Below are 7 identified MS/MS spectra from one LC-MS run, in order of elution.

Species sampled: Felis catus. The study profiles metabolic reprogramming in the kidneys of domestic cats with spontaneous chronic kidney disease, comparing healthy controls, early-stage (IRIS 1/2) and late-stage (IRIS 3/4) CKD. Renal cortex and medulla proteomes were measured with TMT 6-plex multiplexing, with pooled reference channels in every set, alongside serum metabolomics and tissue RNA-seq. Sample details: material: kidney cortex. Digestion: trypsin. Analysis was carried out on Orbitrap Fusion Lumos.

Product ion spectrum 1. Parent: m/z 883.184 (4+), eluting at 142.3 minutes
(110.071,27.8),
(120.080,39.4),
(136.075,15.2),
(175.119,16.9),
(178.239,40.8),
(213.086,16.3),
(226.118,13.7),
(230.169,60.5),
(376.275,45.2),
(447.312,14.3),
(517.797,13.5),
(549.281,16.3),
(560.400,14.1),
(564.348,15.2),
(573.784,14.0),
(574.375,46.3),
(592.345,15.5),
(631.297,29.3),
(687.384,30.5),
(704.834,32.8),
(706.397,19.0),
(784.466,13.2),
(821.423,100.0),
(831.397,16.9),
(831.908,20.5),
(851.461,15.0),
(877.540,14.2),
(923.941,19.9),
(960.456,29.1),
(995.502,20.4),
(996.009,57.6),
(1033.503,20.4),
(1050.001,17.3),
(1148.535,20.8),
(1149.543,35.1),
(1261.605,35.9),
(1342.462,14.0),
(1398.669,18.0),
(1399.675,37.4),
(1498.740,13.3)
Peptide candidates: {"[TMT6plex]-IYAEDPDNNFMPGAGPLVHLSTPQADLC[Carbamidomethyl]TR via the M+1 peak": "90%"}
Formula: C151[13C]4H239N40[15N]O49S2
Calculated mass: 3527.7016 Da
Explained intensity: 52%
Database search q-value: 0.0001
Labelled peaks:
(110.071,27.8) immonium H,
(120.080,39.4) immonium F,
(136.075,15.2) immonium Y,
(175.119,16.9) y1+,
(178.239,40.8) n/a,
(213.086,16.3) n/a,
(226.118,13.7) int(PGA),
(230.169,60.5) tag ion,
(376.275,45.2) n/a,
(447.312,14.3) n/a,
(517.797,13.5) n/a,
(549.281,16.3) y4+,
(560.400,14.1) n/a,
(564.348,15.2) n/a,
(573.784,14.0) n/a,
(574.375,46.3) n/a,
(592.345,15.5) n/a,
(631.297,29.3) n/a,
(687.384,30.5) n/a,
(704.834,32.8) n/a,
(706.397,19.0) b4+,
(784.466,13.2) n/a,
(821.423,100.0) b5+,
(831.397,16.9) n/a,
(831.908,20.5) n/a,
(851.461,15.0) n/a,
(877.540,14.2) n/a,
(923.941,19.9) n/a,
(960.456,29.1) y8+,
(995.502,20.4) y19++,
(996.009,57.6) y19++ iso1,
(1033.503,20.4) b7+,
(1050.001,17.3) n/a,
(1148.535,20.8) y10+,
(1149.543,35.1) y10+ iso1,
(1261.605,35.9) n/a,
(1342.462,14.0) n/a,
(1398.669,18.0) y12+,
(1399.675,37.4) y12+ iso1,
(1498.740,13.3) n/a

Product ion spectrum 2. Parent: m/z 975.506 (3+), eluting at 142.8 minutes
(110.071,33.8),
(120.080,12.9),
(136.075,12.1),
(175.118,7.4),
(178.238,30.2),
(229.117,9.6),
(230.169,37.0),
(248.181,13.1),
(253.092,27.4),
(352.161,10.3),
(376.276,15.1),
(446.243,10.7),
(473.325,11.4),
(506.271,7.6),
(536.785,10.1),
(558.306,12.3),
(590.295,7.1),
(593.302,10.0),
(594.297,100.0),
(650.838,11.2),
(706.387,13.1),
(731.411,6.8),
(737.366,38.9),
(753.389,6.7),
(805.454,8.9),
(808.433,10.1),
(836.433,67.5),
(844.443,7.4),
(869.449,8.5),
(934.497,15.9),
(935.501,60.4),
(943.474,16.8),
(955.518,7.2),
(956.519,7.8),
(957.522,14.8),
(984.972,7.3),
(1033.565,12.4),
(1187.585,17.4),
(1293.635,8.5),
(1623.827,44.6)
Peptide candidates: {"[TMT6plex]-TDGSFVVHDIPSGSYVVEVISPAYR via the M+1 peak": "99%"}
Formula: C130[13C]4H204N31[15N]O41
Calculated mass: 2922.4966 Da
Explained intensity: 79%
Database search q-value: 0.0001
Labelled peaks:
(110.071,33.8) immonium H,
(120.080,12.9) immonium F,
(136.075,12.1) immonium Y,
(175.118,7.4) y1+,
(178.238,30.2) n/a,
(229.117,9.6) int(DI),
(230.169,37.0) tag ion,
(248.181,13.1) n/a,
(253.092,27.4) int(HD),
(352.161,10.3) int(VHD),
(376.276,15.1) n/a,
(446.243,10.7) b2+,
(473.325,11.4) n/a,
(506.271,7.6) y4+,
(536.785,10.1) b8++,
(558.306,12.3) y10-NH3++,
(590.295,7.1) b4+,
(593.302,10.0) y5+,
(594.297,100.0) b9++,
(650.838,11.2) b10++,
(706.387,13.1) y6+,
(731.411,6.8) n/a,
(737.366,38.9) b5+,
(753.389,6.7) n/a,
(805.454,8.9) y7+,
(808.433,10.1) a6+,
(836.433,67.5) b6+,
(844.443,7.4) n/a,
(869.449,8.5) n/a,
(934.497,15.9) y8+,
(935.501,60.4) b7+,
(943.474,16.8) n/a,
(955.518,7.2) n/a,
(956.519,7.8) n/a,
(957.522,14.8) n/a,
(984.972,7.3) n/a,
(1033.565,12.4) y9+,
(1187.585,17.4) b9+,
(1293.635,8.5) n/a,
(1623.827,44.6) y15+

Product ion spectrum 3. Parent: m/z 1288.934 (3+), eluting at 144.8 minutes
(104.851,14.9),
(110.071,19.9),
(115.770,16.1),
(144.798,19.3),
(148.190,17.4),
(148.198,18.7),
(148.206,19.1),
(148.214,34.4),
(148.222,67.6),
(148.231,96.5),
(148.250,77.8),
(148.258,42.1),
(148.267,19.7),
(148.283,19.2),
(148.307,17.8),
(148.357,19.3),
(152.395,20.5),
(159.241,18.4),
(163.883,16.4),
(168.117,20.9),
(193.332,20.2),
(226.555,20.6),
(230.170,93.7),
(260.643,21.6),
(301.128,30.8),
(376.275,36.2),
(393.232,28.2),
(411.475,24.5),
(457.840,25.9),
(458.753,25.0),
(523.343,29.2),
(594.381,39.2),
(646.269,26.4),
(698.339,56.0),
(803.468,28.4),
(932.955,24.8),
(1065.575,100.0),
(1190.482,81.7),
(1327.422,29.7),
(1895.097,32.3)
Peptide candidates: {"[TMT6plex]-YSSMFDDDTVTEYIYHC[Carbamidomethyl]NVQTPSGETAFK[TMT6plex] via the M+1 peak": "90%"}
Formula: C165[13C]8H253N37[15N]2O57S2
Calculated mass: 3862.7748 Da
Explained intensity: 35%
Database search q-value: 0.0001
Labelled peaks:
(104.851,14.9) n/a,
(110.071,19.9) immonium H,
(115.770,16.1) n/a,
(144.798,19.3) n/a,
(148.190,17.4) n/a,
(148.198,18.7) n/a,
(148.206,19.1) n/a,
(148.214,34.4) n/a,
(148.222,67.6) n/a,
(148.231,96.5) n/a,
(148.250,77.8) n/a,
(148.258,42.1) n/a,
(148.267,19.7) n/a,
(148.283,19.2) n/a,
(148.307,17.8) n/a,
(148.357,19.3) n/a,
(152.395,20.5) n/a,
(159.241,18.4) n/a,
(163.883,16.4) n/a,
(168.117,20.9) n/a,
(193.332,20.2) n/a,
(226.555,20.6) n/a,
(230.170,93.7) tag ion,
(260.643,21.6) n/a,
(301.128,30.8) n/a,
(376.275,36.2) y1+,
(393.232,28.2) b1+,
(411.475,24.5) n/a,
(457.840,25.9) n/a,
(458.753,25.0) n/a,
(523.343,29.2) y2+,
(594.381,39.2) y3+,
(646.269,26.4) n/a,
(698.339,56.0) b4+,
(803.468,28.4) n/a,
(932.955,24.8) n/a,
(1065.575,100.0) y8+,
(1190.482,81.7) b8+,
(1327.422,29.7) n/a,
(1895.097,32.3) n/a

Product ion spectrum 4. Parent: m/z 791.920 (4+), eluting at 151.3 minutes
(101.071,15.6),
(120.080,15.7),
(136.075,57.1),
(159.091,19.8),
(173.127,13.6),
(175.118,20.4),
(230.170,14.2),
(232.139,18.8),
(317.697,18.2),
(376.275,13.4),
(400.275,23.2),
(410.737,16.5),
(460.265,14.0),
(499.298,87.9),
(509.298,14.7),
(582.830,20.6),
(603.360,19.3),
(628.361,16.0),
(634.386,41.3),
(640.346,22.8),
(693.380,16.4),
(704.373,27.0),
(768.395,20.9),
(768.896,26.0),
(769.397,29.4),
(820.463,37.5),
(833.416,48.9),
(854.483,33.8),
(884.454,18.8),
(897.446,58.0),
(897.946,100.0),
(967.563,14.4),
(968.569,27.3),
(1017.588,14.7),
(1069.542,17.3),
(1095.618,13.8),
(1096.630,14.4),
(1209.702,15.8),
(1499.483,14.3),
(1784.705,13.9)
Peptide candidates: {"[TMT6plex]-GLPHWPVFDQEEQYLQLNLQPAVGR via the M+1 peak": "90%"}
Formula: C143[13C]4H220N37[15N]O40
Calculated mass: 3162.6454 Da
Explained intensity: 54%
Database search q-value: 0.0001
Labelled peaks:
(101.071,15.6) immonium Q,
(120.080,15.7) immonium F,
(136.075,57.1) immonium Y,
(159.091,19.8) immonium W,
(173.127,13.6) n/a,
(175.118,20.4) y1+,
(230.170,14.2) tag ion,
(232.139,18.8) y2+,
(317.697,18.2) b4++,
(376.275,13.4) n/a,
(400.275,23.2) b2+,
(410.737,16.5) b5++,
(460.265,14.0) n/a,
(499.298,87.9) y5+,
(509.298,14.7) n/a,
(582.830,20.6) n/a,
(603.360,19.3) n/a,
(628.361,16.0) n/a,
(634.386,41.3) b4+,
(640.346,22.8) n/a,
(693.380,16.4) n/a,
(704.373,27.0) n/a,
(768.395,20.9) b11++,
(768.896,26.0) b11++ iso1,
(769.397,29.4) b11++ iso2,
(820.463,37.5) b5+,
(833.416,48.9) n/a,
(854.483,33.8) y8+,
(884.454,18.8) n/a,
(897.446,58.0) n/a,
(897.946,100.0) n/a,
(967.563,14.4) y9+,
(968.569,27.3) y9+ iso1,
(1017.588,14.7) n/a,
(1069.542,17.3) n/a,
(1095.618,13.8) y10+,
(1096.630,14.4) y10+ iso1,
(1209.702,15.8) n/a,
(1499.483,14.3) n/a,
(1784.705,13.9) n/a

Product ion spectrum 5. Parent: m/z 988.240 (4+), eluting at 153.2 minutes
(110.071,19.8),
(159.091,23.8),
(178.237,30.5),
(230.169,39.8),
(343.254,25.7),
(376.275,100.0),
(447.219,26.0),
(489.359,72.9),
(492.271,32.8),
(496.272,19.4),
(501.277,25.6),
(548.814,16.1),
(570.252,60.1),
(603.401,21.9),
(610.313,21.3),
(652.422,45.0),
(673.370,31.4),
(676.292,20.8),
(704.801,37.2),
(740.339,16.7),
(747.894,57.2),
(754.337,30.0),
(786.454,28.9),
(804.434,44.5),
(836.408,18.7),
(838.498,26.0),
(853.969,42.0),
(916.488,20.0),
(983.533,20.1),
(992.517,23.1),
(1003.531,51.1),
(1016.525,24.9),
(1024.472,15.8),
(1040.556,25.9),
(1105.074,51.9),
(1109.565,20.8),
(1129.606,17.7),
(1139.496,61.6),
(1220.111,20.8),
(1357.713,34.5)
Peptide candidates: {"[TMT6plex]-LPSC[Carbamidomethyl]SLEIIDHIVGNQPDQEM[Oxidation]ESASDWYLK[TMT6plex] via the M+1 peak": "90%"}
Formula: C167[13C]8H272N40[15N]2O57S2
Calculated mass: 3947.9327 Da
Explained intensity: 51%
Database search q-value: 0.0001
Labelled peaks:
(110.071,19.8) immonium H,
(159.091,23.8) immonium W,
(178.237,30.5) n/a,
(230.169,39.8) tag ion,
(343.254,25.7) b1+,
(376.275,100.0) y1+,
(447.219,26.0) n/a,
(489.359,72.9) y2+,
(492.271,32.8) n/a,
(496.272,19.4) n/a,
(501.277,25.6) n/a,
(548.814,16.1) n/a,
(570.252,60.1) n/a,
(603.401,21.9) n/a,
(610.313,21.3) n/a,
(652.422,45.0) y3+,
(673.370,31.4) n/a,
(676.292,20.8) n/a,
(704.801,37.2) n/a,
(740.339,16.7) n/a,
(747.894,57.2) b11++,
(754.337,30.0) n/a,
(786.454,28.9) n/a,
(804.434,44.5) b12++,
(836.408,18.7) n/a,
(838.498,26.0) y4+,
(853.969,42.0) b13++,
(916.488,20.0) n/a,
(983.533,20.1) n/a,
(992.517,23.1) n/a,
(1003.531,51.1) b16++,
(1016.525,24.9) b7+,
(1024.472,15.8) n/a,
(1040.556,25.9) y6+,
(1105.074,51.9) n/a,
(1109.565,20.8) b18++,
(1129.606,17.7) b8+,
(1139.496,61.6) n/a,
(1220.111,20.8) n/a,
(1357.713,34.5) b10+

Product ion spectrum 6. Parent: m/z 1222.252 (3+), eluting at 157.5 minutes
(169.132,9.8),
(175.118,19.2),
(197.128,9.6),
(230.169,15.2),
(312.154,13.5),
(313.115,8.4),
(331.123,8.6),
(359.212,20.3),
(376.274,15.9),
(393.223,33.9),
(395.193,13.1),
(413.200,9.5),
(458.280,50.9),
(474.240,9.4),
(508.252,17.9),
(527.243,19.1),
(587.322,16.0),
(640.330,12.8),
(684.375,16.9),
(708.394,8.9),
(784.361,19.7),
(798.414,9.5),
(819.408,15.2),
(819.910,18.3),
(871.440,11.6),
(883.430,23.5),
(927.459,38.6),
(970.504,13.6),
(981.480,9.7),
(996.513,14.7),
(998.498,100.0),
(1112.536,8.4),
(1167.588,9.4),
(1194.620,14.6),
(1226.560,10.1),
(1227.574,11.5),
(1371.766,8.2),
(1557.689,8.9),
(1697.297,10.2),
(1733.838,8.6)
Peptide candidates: {"[TMT6plex]-EVPENEAPVDTNLIELDTNDDDIVFEDFAR via the M+1 peak": "90%"}
Formula: C156[13C]4H244N37[15N]O60
Calculated mass: 3662.7315 Da
Explained intensity: 74%
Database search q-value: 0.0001
Labelled peaks:
(169.132,9.8) int(VP-CO),
(175.118,19.2) y1+,
(197.128,9.6) int(VP),
(230.169,15.2) tag ion,
(312.154,13.5) int(PVD),
(313.115,8.4) int(DTN-H2O),
(331.123,8.6) int(DTN),
(359.212,20.3) b1+,
(376.274,15.9) n/a,
(393.223,33.9) y3+,
(395.193,13.1) n/a,
(413.200,9.5) int(PVDT),
(458.280,50.9) b2+,
(474.240,9.4) n/a,
(508.252,17.9) y4+,
(527.243,19.1) int(PVDTN),
(587.322,16.0) n/a,
(640.330,12.8) int(PVDTNL),
(684.375,16.9) b4+,
(708.394,8.9) n/a,
(784.361,19.7) y6+,
(798.414,9.5) b5+,
(819.408,15.2) n/a,
(819.910,18.3) n/a,
(871.440,11.6) n/a,
(883.430,23.5) y7+,
(927.459,38.6) b6+,
(970.504,13.6) a7+,
(981.480,9.7) n/a,
(996.513,14.7) y8+,
(998.498,100.0) b7+,
(1112.536,8.4) n/a,
(1167.588,9.4) n/a,
(1194.620,14.6) b9+,
(1226.560,10.1) y10+,
(1227.574,11.5) n/a,
(1371.766,8.2) n/a,
(1557.689,8.9) n/a,
(1697.297,10.2) n/a,
(1733.838,8.6) n/a

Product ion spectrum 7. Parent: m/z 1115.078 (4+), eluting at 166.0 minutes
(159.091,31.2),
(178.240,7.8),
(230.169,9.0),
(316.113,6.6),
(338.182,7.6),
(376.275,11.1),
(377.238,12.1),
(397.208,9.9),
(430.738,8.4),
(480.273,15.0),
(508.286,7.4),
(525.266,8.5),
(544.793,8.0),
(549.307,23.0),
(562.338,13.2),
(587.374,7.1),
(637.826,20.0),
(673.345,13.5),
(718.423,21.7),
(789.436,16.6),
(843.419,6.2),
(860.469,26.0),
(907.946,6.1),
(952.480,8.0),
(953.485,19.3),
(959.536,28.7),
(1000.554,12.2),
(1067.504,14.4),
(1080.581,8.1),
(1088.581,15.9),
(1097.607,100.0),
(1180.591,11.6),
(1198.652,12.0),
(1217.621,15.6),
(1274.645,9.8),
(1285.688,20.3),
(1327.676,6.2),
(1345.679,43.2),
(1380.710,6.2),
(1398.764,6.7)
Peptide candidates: {"[TMT6plex]-FPLSDAVEEGAWTAEVVGQQDSALSLQLSTPPNAPIGLYR via the M+1 peak": "90%"}
Formula: C197[13C]4H312N49[15N]O64
Calculated mass: 4455.2801 Da
Explained intensity: 70%
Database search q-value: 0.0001
Labelled peaks:
(159.091,31.2) immonium W,
(178.240,7.8) n/a,
(230.169,9.0) tag ion,
(316.113,6.6) int(EEG),
(338.182,7.6) y2+,
(376.275,11.1) n/a,
(377.238,12.1) b1+,
(397.208,9.9) n/a,
(430.738,8.4) n/a,
(480.273,15.0) n/a,
(508.286,7.4) y4+,
(525.266,8.5) n/a,
(544.793,8.0) n/a,
(549.307,23.0) y10++,
(562.338,13.2) n/a,
(587.374,7.1) b3+,
(637.826,20.0) n/a,
(673.345,13.5) n/a,
(718.423,21.7) y6+,
(789.436,16.6) b5+,
(843.419,6.2) n/a,
(860.469,26.0) b6+,
(907.946,6.1) n/a,
(952.480,8.0) n/a,
(953.485,19.3) n/a,
(959.536,28.7) b7+,
(1000.554,12.2) y9+,
(1067.504,14.4) n/a,
(1080.581,8.1) y10-NH3+,
(1088.581,15.9) b8+,
(1097.607,100.0) y10+,
(1180.591,11.6) n/a,
(1198.652,12.0) y11+,
(1217.621,15.6) b9+,
(1274.645,9.8) b10+,
(1285.688,20.3) y12+,
(1327.676,6.2) b11-H2O+,
(1345.679,43.2) b11+,
(1380.710,6.2) n/a,
(1398.764,6.7) y13+